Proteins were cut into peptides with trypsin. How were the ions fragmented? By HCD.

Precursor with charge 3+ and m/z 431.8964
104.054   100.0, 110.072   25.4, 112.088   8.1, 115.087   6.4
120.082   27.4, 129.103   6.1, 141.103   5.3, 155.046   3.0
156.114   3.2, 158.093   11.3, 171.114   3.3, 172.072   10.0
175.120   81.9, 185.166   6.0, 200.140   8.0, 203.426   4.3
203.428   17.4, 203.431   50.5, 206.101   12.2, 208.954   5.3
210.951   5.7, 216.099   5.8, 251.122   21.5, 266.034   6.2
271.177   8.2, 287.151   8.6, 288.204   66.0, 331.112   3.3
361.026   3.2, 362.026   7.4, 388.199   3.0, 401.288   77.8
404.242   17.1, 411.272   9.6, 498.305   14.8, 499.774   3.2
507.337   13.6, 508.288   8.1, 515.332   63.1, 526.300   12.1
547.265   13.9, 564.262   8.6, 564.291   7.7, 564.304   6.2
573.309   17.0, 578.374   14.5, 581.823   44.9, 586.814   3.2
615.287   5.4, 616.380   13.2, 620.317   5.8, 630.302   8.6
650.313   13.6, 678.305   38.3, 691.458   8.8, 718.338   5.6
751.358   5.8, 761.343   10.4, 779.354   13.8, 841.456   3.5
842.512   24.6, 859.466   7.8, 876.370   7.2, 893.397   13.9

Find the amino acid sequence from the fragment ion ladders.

Precursor m/z 431.8964 at 3+ works out to 1292.667 Da neutral mass.

Beginning at water plus a proton (19.018), read the y ions from the C-terminus:
y1 175.120: +156.102 = R
y2 288.204: +113.084 = L/I
y3 401.288: +113.084 = L/I
y4 515.332: +114.044 = N
y5 616.380: +101.048 = T
y7 859.466: +243.086 = a gap (could be D + Q, or E + N, or G + W, in either order)
Last y ion to whole peptide (MH+): 434.21 = a stretch that the mass alone does not identify

b ions read from the N-terminal end; the starting point is a proton (1.007):
b(n) 564.262: +563.255 = a stretch that the mass alone does not identify
b(n) 678.305: +114.043 = N
b(n) 779.354: +101.049 = T
b(n) 893.397: +114.043 = N
The gap from the last b ion to the whole peptide (MH+, less water) is 382.27, which corresponds to a stretch that the mass alone does not identify

From b 564.262, y 859.466 and the neutral mass: 129.05 = E

Putting the steps together: <gap 434.21>ENTNLLR. This is not a full sequence. L stands for leucine or isoleucine, which have the same mass.

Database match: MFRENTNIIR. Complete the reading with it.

MFR accounts for the 434.21 gap (calc. 434.210).
The peptide's calculated mass is 1292.666 Da.

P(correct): 0.99
Annotated peaks: 104.054: imm M | 112.088: imm R-NH3 | 120.082: imm F | 158.093: y(1)-NH3 | 175.120: y(1) | 216.099: NT internal | 251.122: a(2) | 271.177: y(2)-NH3 | 288.204: y(2) | 401.288: y(3) | 498.305: y(4)-NH3 | 499.774: y(8)-NH3 2+ | 508.288: y(8) 2+ | 515.332: y(4) | 547.265: FREN internal | 564.262: b(4) | 573.309: y(9)-NH3 2+ | 581.823: y(9) 2+ | 616.380: y(5) | 650.313: a(5) | 678.305: b(5) | 751.358: a(6) | 761.343: b(6)-H2O | 779.354: b(6) | 841.456: y(7)-H2O | 859.466: y(7) | 876.370: b(7)-NH3 | 893.397: b(7)